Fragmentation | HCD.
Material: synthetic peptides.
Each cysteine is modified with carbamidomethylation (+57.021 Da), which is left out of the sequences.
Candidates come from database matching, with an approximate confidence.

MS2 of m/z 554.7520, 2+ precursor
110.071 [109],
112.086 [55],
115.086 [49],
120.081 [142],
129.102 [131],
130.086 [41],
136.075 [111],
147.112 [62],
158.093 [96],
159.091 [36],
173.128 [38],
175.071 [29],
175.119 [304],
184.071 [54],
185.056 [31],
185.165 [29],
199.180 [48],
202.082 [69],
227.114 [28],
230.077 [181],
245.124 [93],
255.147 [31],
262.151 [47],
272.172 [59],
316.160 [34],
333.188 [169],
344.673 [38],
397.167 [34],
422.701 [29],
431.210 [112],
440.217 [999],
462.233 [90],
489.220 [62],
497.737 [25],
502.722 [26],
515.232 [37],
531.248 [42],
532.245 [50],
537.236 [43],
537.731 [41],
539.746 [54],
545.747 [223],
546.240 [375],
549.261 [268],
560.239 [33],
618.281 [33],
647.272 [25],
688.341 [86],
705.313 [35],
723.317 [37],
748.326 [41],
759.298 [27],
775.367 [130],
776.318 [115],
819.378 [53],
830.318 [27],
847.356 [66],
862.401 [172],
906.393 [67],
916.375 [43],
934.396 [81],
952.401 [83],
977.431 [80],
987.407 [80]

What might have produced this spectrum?
NDSSRSEASR
Match confidence: secure

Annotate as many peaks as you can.
y1+ at 175.119 | y2+ at 262.151 | y3+ at 333.188 | y4+ at 462.233 | y5+ at 549.261 | y8++ at 440.217 | y9++ at 497.737 | b2+ at 230.077 | b5+ at 560.239 | b6+ at 647.272 | b7+ at 776.318 | b8+ at 847.356 | b9+ at 934.396 | y1-NH3+ at 158.093 | y2-NH3+ at 245.124 | y3-NH3+ at 316.160 | y5-H2O+ at 531.248 | y6-NH3+ at 688.341 | y6-NH3++ at 344.673 | y7-NH3+ at 775.367 | y8-NH3+ at 862.401 | y8-H2O++ at 431.210 | y9-NH3+ at 977.431 | y9-NH3++ at 489.220 | b7-NH3+ at 759.298 | b8-NH3+ at 830.318 | b9-H2O+ at 916.375 | a2+ at 202.082 | a5+ at 532.245 | a7+ at 748.326 | a9+ at 906.393 | precursor-H2O++ at 545.747 | precursor-NH3++ at 546.240 | internal SS at 175.071 | immonium R-NH3 at 112.086

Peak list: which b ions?
b2, b5, b6, b7, b8 and b9.